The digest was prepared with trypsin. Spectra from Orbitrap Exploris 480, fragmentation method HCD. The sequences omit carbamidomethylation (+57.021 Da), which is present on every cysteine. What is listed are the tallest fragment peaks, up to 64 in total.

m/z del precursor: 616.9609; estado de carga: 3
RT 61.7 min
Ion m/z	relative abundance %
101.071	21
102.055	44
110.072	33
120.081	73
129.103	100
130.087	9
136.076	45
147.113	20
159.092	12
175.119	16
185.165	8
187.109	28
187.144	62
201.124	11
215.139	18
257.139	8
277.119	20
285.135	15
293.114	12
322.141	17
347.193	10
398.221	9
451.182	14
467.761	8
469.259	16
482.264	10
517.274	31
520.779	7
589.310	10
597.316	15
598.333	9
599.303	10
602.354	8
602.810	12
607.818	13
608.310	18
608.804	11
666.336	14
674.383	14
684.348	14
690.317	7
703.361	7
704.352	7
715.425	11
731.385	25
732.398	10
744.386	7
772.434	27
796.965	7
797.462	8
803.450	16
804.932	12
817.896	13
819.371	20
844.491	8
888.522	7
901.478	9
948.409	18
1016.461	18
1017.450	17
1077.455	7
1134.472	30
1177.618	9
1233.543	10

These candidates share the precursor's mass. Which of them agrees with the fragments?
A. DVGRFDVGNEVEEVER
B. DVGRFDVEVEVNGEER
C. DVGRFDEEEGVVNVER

DVGRFDEEEGVVNVER, listed as C.

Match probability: 0.99
Fragment annotation: 102.06 [E immonium] | 120.08 [F immonium] | 175.12 [y1] | 187.11 [a2] | 517.27 [y4] | 598.33 [y5-H2O] | 690.32 [b6] | 772.43 [y7] | 817.90 [y14++] | 819.37 [b7] | 901.48 [y8] | 948.41 [b8] | 1077.46 [b9] | 1134.47 [b10] | 1233.54 [b11]